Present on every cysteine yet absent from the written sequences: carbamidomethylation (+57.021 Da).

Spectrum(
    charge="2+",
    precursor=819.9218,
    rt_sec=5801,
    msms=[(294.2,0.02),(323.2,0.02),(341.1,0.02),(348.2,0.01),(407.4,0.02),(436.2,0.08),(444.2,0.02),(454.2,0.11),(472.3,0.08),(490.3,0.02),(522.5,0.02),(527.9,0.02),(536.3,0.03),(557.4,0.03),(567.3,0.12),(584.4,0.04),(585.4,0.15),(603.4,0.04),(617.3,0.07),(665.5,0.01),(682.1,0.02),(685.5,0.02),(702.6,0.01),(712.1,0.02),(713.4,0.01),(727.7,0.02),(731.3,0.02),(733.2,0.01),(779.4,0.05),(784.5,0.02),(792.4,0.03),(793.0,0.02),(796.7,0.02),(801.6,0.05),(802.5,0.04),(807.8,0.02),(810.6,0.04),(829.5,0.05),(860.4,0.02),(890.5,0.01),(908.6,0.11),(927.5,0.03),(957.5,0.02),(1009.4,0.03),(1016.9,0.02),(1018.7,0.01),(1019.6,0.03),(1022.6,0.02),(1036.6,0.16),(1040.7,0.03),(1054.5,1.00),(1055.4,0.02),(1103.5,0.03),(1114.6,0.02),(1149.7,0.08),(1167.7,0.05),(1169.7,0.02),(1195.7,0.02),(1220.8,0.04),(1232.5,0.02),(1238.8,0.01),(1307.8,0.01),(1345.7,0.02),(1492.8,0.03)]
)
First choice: SLLSAIPQPDPESER
Reliability: 90%
Competing matches: -
PTMs: none
Chemical formula: C70H115N19O26
Precursor mass error: +1.8 ppm
Matched intensity: 62%
Taxon: Staphylococcus aureus
Order not fixed by the main ion series: S1-A5, P7-Q8, P9-D10, P11-R15
Marked peaks:
454.2  b5-H2O
472.3  b5
557.4  a6
567.3  b6-H2O
584.4  y10^2
585.4  b6
617.3  y5
792.4  b8-H2O
810.6  b8
829.5  y7
1036.6  y9-H2O
1054.5  y9
1055.4  y9+i
1149.7  y10-H2O
1167.7  y10

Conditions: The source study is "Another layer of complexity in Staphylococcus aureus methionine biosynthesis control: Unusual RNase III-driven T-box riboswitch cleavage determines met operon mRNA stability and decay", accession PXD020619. organism=Staphylococcus aureus subsp. aureus str. Newman. Proteins were proteolysed with trypsin. The technique used to fragment the peptides was CID. Fragment m/z values are accurate only to about 0.5.